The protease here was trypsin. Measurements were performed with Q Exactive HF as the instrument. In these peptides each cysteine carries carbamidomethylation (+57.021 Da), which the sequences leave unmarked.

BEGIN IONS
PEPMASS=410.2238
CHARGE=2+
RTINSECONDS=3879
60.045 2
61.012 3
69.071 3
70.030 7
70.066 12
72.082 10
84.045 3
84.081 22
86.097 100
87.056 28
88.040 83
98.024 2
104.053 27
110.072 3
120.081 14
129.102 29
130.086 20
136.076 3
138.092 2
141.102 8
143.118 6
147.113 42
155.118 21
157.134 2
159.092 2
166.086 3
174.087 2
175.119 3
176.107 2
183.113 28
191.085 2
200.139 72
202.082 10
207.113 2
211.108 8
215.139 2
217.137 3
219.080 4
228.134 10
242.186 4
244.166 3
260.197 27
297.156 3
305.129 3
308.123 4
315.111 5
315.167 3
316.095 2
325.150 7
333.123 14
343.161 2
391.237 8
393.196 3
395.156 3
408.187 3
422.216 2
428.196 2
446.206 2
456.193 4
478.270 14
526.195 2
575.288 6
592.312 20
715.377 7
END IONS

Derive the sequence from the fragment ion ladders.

Charge 2+ and m/z 410.2238 put the neutral mass of the precursor at 818.433 Da.

y ladder, read from the C-terminal end, beginning with water plus a proton (19.018):
y1 147.113: +128.095 = K
y2 260.197: +113.084 = L/I
y3 391.237: +131.040 = M
y4 478.270: +87.033 = S
y5 592.312: +114.042 = N
From the last y ion up to MH+: 227.13 = a gap (could be A + R, or L/I + N, or Q + V, in either order)

Result: [gap 227.13]NSMLK, incomplete where a mass is shown. I and L are not distinguished.

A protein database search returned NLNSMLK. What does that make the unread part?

NL weighs 227.127, for the gap of 227.13.
The peptide's calculated mass is 818.432 Da.

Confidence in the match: almost certain, 99%
Annotation: 147.11 (y1) | 260.20 (y2) | 391.24 (y3) | 478.27 (y4) | 592.31 (y5) | 228.13 (b2) | 129.10 (y1-H2O) | 130.09 (y1-NH3) | 242.19 (y2-H2O) | 575.29 (y5-NH3) | 211.11 (b2-NH3) | 325.15 (b3-NH3) | 87.06 (a1) | 200.14 (a2) | 174.09 (internal NS-CO) | 191.09 (internal SM-CO) | 202.08 (internal NS) | 219.08 (internal SM) | 297.16 (internal LNS-H2O) | 315.11 (internal NSM-H2O) | 315.17 (internal LNS) | 333.12 (internal NSM) | 446.21 (internal LNSM) | 60.05 (Imm-S) | 84.08 (Imm-K-NH3) | 86.10 (Imm-L/I) | 104.05 (Imm-M)